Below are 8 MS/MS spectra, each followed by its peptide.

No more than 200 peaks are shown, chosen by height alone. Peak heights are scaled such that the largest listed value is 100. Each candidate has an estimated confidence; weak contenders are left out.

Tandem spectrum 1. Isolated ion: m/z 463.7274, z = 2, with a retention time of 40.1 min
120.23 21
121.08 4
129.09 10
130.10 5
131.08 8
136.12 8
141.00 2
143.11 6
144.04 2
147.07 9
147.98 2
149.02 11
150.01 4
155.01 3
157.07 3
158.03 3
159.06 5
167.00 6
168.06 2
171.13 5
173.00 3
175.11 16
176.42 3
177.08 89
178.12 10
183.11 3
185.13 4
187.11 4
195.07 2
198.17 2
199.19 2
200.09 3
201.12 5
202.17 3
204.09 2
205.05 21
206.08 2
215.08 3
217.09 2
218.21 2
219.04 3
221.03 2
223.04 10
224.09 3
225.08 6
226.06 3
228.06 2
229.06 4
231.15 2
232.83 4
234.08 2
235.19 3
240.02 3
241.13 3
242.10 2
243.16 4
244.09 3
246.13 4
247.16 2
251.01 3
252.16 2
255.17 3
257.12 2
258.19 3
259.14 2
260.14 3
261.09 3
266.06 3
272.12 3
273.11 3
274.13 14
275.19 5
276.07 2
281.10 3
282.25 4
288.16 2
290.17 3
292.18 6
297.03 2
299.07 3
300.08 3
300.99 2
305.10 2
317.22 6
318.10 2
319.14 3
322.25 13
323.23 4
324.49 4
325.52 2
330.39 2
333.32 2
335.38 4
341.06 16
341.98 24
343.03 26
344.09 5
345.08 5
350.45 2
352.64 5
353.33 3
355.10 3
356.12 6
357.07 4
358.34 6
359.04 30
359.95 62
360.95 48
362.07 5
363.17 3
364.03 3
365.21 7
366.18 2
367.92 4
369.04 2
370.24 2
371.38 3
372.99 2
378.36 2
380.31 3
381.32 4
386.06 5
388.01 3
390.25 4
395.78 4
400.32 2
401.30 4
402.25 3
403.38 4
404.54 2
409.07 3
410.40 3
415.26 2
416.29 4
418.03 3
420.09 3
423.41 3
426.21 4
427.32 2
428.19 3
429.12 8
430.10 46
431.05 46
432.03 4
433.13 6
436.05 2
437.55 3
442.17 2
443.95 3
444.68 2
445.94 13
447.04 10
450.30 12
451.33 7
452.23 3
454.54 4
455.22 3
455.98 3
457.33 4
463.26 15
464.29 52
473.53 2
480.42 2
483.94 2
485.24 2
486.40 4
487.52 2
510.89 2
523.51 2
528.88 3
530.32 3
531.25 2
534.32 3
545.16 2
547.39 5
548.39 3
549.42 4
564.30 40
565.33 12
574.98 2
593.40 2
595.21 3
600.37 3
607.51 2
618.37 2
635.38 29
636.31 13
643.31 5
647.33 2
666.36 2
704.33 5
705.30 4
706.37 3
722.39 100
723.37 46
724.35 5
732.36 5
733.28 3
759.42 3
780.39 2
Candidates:
#1 GFSANQFR [99%]
Identified fragments:
722.39 → y6
177.08 → a2
723.37 → y6 13C
564.30 → y4
635.38 → y5
120.23 → immonium F
205.05 → b2
175.11 → y1
274.13 → b3-H2O
322.25 → y2
636.31 → y5 13C
565.33 → y4 13C
450.30 → y3
292.18 → b3
187.11 → b2-H2O

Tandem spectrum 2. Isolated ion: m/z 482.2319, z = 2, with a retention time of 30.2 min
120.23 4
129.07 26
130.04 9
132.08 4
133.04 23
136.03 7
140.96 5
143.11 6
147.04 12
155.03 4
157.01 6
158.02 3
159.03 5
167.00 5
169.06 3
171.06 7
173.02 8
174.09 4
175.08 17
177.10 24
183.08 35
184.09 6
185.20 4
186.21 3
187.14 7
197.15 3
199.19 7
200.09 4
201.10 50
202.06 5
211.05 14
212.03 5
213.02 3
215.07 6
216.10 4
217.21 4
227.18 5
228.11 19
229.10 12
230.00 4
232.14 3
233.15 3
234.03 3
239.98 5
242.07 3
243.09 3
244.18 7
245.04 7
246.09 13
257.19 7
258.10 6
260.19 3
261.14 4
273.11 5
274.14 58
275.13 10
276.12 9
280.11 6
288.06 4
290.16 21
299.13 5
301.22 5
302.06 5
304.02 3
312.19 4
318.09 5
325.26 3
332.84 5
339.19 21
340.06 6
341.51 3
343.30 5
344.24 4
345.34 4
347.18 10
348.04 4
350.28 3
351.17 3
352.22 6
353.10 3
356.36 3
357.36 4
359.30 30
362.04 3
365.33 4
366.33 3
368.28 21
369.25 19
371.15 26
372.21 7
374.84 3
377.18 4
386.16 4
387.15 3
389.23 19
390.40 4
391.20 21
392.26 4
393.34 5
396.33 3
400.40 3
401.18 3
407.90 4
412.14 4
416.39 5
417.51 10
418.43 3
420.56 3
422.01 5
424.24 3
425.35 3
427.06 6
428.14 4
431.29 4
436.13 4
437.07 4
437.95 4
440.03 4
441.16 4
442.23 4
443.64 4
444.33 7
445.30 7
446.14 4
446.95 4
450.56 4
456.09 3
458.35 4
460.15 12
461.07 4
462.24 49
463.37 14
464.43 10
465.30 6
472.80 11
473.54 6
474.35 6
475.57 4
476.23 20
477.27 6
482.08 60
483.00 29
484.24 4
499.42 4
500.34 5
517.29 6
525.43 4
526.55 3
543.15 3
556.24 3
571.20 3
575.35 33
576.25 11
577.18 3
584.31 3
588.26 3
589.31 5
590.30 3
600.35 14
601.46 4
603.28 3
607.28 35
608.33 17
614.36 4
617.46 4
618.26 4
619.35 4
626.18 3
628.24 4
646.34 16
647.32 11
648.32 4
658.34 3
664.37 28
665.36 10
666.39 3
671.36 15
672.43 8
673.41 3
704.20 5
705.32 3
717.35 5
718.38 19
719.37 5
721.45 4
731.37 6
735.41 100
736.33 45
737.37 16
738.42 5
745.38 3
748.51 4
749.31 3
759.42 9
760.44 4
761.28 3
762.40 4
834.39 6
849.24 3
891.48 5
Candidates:
#1 EVQMSDVR [99%]
Identified fragments:
735.41 → y6
274.14 → y2
201.10 → a2
736.33 → y6 13C
607.28 → y5
575.35 → b5
368.28 → y6^2
339.19 → b3-H2O
476.23 → y4
389.23 → y3
608.33 → y5 13C
175.08 → y1
211.05 → b2-H2O
229.10 → b2
576.25 → b5 13C
834.39 → y7
477.27 → y4 13C
390.40 → y3 13C

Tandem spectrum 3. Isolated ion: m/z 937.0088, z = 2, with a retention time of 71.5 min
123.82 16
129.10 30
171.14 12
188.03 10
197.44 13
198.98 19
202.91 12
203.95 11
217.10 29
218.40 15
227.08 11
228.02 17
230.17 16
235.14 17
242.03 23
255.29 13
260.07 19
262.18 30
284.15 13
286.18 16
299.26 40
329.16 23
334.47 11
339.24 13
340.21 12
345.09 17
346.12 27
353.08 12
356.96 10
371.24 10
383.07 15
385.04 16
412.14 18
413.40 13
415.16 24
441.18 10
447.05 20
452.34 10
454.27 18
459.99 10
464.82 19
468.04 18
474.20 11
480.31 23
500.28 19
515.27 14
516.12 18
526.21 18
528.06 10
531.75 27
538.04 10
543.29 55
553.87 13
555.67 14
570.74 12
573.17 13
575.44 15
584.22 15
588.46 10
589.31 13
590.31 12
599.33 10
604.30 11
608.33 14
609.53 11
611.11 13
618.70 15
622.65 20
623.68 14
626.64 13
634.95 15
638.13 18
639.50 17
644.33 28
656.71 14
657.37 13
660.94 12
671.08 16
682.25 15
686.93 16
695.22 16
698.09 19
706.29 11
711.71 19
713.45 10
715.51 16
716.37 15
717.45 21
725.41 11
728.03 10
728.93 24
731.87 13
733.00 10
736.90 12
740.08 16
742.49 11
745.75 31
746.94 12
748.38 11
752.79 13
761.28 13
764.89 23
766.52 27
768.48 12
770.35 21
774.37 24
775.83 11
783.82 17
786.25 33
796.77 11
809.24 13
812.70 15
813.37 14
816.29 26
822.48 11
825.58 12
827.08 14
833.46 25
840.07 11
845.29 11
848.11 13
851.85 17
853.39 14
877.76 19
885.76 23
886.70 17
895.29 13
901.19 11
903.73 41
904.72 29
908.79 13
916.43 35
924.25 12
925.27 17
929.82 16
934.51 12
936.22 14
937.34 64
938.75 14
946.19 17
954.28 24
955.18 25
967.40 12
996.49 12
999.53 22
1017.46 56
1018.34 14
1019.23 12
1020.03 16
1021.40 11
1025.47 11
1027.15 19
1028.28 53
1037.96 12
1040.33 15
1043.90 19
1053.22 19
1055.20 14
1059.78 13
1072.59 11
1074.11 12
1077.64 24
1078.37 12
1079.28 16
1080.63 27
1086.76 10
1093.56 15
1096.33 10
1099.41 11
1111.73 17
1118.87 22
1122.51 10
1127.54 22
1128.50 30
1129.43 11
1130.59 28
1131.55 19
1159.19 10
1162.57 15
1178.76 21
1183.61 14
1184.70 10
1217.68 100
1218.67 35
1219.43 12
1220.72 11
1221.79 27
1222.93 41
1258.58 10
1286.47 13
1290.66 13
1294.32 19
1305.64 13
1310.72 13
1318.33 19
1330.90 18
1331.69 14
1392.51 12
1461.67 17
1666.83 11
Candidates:
#1 LGIQMISITGNPESTLAK [99%]
Identified fragments:
1217.68 → y12
1017.46 → y10
543.29 → b5
1218.67 → y12 13C
916.43 → y9
129.10 → y1-H2O
1128.50 → b11
1130.59 → y11
1131.55 → y11 13C
526.21 → b5-NH3
412.14 → b4
1461.67 → y14
515.27 → a5
1018.34 → y10 13C
284.15 → b3
171.14 → b2
725.41 → b7-H2O
1129.43 → b11 13C

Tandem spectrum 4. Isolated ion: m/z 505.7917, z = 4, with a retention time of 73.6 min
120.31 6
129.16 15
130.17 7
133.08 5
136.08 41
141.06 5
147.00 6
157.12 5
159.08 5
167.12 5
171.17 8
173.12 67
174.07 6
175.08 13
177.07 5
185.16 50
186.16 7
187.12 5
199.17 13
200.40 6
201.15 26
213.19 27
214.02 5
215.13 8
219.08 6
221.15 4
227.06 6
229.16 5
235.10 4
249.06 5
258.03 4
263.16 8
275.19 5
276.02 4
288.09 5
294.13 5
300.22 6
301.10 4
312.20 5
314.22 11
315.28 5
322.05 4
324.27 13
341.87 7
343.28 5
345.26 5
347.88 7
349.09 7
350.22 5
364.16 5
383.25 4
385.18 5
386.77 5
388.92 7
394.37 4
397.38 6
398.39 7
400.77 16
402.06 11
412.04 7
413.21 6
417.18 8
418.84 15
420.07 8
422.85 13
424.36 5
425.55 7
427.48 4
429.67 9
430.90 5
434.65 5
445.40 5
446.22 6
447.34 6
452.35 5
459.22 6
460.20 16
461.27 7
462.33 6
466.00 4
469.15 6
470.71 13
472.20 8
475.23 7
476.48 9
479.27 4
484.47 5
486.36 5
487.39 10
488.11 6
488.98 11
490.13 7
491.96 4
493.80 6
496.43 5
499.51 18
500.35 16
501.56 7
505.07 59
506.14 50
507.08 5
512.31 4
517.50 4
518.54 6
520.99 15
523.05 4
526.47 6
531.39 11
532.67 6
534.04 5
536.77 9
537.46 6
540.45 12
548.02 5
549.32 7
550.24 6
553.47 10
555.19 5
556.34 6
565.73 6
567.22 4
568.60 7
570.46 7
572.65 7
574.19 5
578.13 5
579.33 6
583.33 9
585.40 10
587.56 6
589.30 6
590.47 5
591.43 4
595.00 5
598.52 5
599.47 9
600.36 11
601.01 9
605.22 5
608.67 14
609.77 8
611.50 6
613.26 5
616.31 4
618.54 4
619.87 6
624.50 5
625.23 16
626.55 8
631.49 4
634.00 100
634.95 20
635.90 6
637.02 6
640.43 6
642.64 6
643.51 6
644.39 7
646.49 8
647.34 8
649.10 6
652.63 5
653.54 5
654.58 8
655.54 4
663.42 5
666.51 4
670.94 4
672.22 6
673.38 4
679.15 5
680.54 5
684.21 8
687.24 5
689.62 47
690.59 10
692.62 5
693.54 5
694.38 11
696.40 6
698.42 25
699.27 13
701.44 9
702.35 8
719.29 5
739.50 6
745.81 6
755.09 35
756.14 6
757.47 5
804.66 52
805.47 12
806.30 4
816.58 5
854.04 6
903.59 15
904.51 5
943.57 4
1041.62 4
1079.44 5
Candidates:
#1 SILVVIEPEHSESLALKR [99%]
Identified fragments:
634.00 → y11^2
173.12 → a2
804.66 → y14^2
689.62 → y12-H2O^2
755.09 → y13^2
201.15 → b2
698.42 → y12^2
903.59 → y8
520.99 → y9^2
175.08 → y1
600.36 → y5
314.22 → b3
487.39 → y4
585.40 → y10^2
536.77 → y14^3
583.33 → y5-NH3
904.51 → y8 13C
816.58 → y7

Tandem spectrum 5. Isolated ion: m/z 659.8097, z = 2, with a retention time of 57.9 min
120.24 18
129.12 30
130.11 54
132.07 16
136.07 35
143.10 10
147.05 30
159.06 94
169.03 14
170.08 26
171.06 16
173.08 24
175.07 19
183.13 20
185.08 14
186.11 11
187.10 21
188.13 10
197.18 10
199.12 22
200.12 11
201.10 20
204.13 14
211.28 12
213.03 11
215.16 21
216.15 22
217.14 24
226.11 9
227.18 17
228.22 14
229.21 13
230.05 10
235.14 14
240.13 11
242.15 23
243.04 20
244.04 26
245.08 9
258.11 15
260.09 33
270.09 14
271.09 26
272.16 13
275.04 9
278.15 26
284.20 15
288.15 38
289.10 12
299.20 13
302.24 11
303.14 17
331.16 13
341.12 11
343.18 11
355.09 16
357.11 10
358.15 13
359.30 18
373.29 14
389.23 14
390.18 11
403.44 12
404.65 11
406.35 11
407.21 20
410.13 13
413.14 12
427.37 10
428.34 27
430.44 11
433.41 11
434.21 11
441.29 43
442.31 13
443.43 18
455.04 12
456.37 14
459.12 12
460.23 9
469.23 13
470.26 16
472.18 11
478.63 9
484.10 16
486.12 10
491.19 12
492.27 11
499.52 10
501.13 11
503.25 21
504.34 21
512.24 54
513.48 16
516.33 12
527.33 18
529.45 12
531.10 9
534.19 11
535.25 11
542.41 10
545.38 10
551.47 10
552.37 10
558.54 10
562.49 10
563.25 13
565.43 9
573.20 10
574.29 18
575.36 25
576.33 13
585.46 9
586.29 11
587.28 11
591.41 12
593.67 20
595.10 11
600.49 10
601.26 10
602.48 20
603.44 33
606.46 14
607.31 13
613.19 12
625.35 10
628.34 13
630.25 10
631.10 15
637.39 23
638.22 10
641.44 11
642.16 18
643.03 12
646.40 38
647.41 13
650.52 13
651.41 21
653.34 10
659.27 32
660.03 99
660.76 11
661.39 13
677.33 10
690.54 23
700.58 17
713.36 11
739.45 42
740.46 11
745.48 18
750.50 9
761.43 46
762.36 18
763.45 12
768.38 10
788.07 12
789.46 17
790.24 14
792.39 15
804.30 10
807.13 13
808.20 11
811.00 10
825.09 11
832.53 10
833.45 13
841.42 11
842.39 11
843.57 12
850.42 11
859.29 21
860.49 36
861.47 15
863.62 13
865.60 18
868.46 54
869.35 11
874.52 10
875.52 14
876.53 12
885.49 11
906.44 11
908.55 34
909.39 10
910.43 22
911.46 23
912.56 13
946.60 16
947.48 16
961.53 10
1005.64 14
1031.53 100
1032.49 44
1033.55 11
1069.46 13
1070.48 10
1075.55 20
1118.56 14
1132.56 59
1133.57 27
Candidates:
#1 WTYENIAYMK [99%]
Identified fragments:
1031.53 → y8
1132.56 → y9
512.24 → y4
130.11 → y1-NH3
868.46 → y7
1032.49 → y8 13C
441.29 → y3
739.45 → y6
288.15 → b2
136.07 → immonium Y
260.09 → a2 or y2-H2O
147.05 → y1
129.12 → y1-H2O
1133.57 → y9 13C
278.15 → y2
442.31 → y3 13C
869.35 → y7 13C
740.46 → y6 13C
625.35 → y5
677.33 → b5-NH3

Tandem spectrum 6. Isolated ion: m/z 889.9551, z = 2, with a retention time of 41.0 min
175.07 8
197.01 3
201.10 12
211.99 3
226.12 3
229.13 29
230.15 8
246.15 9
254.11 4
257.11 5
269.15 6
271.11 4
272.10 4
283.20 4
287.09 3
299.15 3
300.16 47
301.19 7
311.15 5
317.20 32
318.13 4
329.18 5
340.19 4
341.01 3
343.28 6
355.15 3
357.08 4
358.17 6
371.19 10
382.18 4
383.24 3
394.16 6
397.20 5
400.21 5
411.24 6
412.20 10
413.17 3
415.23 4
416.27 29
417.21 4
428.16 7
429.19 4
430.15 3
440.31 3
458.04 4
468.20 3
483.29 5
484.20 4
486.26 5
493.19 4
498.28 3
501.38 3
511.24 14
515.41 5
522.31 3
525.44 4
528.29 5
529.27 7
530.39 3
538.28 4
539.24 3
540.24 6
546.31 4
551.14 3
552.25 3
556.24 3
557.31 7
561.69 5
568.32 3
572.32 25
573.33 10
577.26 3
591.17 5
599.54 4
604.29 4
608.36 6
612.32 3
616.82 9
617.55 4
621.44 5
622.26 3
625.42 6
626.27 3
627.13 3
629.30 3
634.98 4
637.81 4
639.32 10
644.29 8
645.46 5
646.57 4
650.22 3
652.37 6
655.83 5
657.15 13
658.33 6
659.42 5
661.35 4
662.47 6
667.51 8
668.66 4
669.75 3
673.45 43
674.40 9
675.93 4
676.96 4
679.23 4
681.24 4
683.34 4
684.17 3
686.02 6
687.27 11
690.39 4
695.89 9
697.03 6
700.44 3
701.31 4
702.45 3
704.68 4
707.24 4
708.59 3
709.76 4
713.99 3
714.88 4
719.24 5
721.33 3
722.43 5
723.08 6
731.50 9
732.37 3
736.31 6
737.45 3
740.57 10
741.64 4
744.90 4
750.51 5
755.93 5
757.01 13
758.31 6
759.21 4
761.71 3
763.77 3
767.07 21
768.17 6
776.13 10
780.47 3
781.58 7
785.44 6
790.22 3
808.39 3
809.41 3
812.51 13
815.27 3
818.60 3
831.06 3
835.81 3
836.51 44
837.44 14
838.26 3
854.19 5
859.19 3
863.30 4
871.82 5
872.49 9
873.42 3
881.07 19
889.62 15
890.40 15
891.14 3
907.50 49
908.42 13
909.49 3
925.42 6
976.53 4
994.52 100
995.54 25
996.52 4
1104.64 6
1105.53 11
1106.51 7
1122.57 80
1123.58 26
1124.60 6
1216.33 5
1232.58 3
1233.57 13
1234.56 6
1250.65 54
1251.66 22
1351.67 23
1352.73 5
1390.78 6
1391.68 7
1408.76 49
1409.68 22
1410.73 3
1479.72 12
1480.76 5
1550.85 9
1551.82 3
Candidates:
#1 VEAAGTQQSAYTGVVAAR [99%]
Identified fragments:
994.52 → y10
1122.57 → y11
1250.65 → y12
1408.76 → y14
907.50 → y9
300.16 → b3
836.51 → y8
673.45 → y7
317.20 → y3
416.27 → y4
229.13 → b2
1123.58 → y11 13C
572.32 → y6
995.54 → y10 13C
1351.67 → y13
1409.68 → y14 13C
1251.66 → y12 13C
767.07 → y16-H2O^2
881.07 → prec-H2O^2
511.24 → b6-H2O
837.44 → y8 13C
1233.57 → y12-NH3
908.42 → y9 13C
201.10 → a2
1479.72 → y15
1105.53 → y11-NH3
776.13 → y16^2
573.33 → y6 13C
371.19 → b4
740.57 → y15^2
639.32 → b7-H2O
731.50 → y15-H2O^2
246.15 → y2
872.49 → b9
695.89 → y14-H2O^2
1550.85 → y16
674.40 → y7 13C
616.82 → y12-H2O^2
175.07 → y1
428.16 → b5
1391.68 → y14-NH3
529.27 → b6
1234.56 → y12-NH3 13C
925.42 → b10-H2O
785.44 → b8
515.41 → y5
1352.73 → y13 13C
400.21 → a5
1480.76 → y15 13C
976.53 → y10-H2O
417.21 → y4 13C
873.42 → b9 13C
629.30 → a7
1551.82 → y16 13C
299.15 → y3-H2O

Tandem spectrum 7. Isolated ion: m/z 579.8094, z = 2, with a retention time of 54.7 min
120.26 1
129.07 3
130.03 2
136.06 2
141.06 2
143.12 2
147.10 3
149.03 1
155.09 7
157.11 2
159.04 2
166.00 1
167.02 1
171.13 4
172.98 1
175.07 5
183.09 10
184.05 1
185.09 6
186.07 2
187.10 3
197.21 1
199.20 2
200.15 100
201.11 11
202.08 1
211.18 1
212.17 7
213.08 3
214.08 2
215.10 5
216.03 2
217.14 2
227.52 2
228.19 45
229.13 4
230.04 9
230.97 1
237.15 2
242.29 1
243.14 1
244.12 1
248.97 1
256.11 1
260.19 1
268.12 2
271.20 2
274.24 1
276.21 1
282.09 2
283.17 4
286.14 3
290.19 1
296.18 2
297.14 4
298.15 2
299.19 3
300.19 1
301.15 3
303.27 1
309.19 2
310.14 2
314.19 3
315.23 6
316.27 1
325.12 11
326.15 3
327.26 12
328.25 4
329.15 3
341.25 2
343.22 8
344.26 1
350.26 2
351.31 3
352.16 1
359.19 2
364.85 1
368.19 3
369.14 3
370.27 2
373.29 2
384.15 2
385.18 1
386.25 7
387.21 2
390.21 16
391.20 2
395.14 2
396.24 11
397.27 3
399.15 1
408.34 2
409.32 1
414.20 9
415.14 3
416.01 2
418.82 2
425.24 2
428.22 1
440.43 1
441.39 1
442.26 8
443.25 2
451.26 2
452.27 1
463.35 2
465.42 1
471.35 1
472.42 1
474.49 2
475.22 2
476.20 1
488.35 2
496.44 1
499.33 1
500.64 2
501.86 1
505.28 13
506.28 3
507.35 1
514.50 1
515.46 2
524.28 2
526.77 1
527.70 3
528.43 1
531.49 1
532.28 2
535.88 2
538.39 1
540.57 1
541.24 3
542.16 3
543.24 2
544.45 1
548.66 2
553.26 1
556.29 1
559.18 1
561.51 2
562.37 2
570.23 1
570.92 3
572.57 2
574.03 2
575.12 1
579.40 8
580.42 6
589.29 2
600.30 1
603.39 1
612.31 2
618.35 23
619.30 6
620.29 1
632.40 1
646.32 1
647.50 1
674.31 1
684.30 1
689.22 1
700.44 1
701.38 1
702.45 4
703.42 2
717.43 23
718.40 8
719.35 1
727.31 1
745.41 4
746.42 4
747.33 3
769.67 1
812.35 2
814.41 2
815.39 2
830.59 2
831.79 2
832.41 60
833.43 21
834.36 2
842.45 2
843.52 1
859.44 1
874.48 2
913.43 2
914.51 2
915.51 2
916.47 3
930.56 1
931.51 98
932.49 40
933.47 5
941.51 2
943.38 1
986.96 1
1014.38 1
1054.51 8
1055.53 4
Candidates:
#1 NIVDVLDSQR [99%]
Identified fragments:
200.15 → a2
931.51 → y8
832.41 → y7
228.19 → b2
932.49 → y8 13C
618.35 → y5
717.43 → y6
833.43 → y7 13C
390.21 → y3
505.28 → y4
327.26 → b3
414.20 → a4
718.40 → y6 13C
442.26 → b4
619.30 → y5 13C
175.07 → y1
286.14 → y2-NH3
541.24 → b5
299.19 → a3
506.28 → y4 13C
310.14 → b3-NH3
914.51 → y8-NH3
913.43 → y8-H2O
815.39 → y7-NH3
425.24 → b4-NH3
391.20 → y3 13C
157.11 → y1-H2O
443.25 → b4 13C

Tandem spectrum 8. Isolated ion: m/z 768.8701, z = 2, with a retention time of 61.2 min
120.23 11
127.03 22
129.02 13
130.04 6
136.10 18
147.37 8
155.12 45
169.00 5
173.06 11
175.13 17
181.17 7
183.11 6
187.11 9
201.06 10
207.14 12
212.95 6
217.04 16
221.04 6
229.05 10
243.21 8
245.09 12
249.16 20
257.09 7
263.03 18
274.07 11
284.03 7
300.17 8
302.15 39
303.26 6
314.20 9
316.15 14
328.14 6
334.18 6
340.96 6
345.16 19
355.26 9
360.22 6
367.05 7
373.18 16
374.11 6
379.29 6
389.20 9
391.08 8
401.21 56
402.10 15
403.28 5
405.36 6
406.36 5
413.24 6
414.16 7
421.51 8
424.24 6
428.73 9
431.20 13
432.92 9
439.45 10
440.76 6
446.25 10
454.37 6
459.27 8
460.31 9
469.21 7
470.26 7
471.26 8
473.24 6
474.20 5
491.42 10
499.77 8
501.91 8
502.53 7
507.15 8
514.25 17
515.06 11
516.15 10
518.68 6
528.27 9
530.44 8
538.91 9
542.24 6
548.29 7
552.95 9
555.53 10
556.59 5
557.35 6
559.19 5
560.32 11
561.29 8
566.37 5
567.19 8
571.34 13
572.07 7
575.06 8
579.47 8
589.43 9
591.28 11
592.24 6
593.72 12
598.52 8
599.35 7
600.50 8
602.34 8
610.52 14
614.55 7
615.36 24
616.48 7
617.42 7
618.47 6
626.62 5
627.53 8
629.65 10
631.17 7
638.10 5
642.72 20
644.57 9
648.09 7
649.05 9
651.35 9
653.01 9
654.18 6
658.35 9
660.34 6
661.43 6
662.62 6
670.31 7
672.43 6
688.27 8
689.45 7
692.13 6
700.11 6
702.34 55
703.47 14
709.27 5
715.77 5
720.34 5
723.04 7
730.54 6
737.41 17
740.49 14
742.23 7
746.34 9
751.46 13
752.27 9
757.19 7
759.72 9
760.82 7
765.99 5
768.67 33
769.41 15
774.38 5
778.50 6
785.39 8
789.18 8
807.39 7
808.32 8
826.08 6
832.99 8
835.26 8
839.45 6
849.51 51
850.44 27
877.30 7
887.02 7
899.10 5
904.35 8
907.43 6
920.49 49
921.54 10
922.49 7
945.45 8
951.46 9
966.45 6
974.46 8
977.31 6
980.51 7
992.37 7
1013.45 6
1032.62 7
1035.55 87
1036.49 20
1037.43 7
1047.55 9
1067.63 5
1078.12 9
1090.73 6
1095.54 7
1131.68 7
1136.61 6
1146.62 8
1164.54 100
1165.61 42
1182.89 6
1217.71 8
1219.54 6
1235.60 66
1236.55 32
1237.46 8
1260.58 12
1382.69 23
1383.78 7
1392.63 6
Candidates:
#1 GPFAEDAFSTLPER [99%]
Identified fragments:
1164.54 → y10
1035.55 → y9
1235.60 → y11
401.21 → y3
702.34 → y6
849.51 → y7
920.49 → y8
155.12 → b2
1165.61 → y10 13C
302.15 → b3
1236.55 → y11 13C
850.44 → y7 13C
615.36 → y5
1382.69 → y12
127.03 → a2
1036.49 → y9 13C
345.16 → a4
175.13 → y1
514.25 → y4
373.18 → b4
402.10 → y3 13C
740.49 → y13^2
703.47 → y6 13C
120.23 → immonium F
274.07 → a3
921.54 → y8 13C
355.26 → b4-H2O
904.35 → b9-H2O
688.27 → b7
616.48 → y5 13C
670.31 → b7-H2O
1383.78 → y12 13C
1136.61 → b11

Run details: Digestion of the proteins employed trypsin. Instrument: Orbitrap Fusion; fragmentation: HCD. The fragment scans are low resolution (about ±0.5 m/z).